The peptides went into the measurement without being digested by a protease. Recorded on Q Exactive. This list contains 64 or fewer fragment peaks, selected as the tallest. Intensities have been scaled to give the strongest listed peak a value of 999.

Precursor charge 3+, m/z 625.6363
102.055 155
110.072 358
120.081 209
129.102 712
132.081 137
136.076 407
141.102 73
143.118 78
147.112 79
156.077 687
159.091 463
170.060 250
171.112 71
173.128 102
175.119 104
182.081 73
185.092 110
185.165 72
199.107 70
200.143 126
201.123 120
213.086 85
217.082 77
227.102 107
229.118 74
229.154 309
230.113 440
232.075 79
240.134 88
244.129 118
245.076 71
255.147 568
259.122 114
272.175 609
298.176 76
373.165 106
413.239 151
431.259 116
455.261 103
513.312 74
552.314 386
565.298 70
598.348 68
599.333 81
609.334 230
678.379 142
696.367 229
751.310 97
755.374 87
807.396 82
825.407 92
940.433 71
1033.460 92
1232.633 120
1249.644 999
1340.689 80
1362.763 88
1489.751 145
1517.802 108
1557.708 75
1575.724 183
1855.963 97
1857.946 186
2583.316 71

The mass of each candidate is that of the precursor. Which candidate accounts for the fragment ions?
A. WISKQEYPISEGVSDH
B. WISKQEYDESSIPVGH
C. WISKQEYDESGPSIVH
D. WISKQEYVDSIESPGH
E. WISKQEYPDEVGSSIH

Best fit: C
Matched b and y fragment ions: 4 for A, 6 for B, 9 for C, 3 for D and 3 for E.

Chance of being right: 0.99
Fragment assignments: imm(E) at 102.055, imm(H) at 110.072, imm(Y) at 136.076, y1 at 156.077, imm(W) at 159.091, int(IS-CO) at 173.128, int(PS) at 185.092, int(IS) at 201.123, int(ES) at 217.082, int(DE) at 245.076, y2 at 255.147, a2 at 272.175, int(PSI) at 298.176, y4 at 455.261, y5 at 552.314, y6 at 609.334, y7 at 696.367, b6-NH3 at 755.374, y8-H2O at 807.396, y8 at 825.407, y9 at 940.433, b8-NH3 at 1033.460, y14-H2O at 1557.708, y14 at 1575.724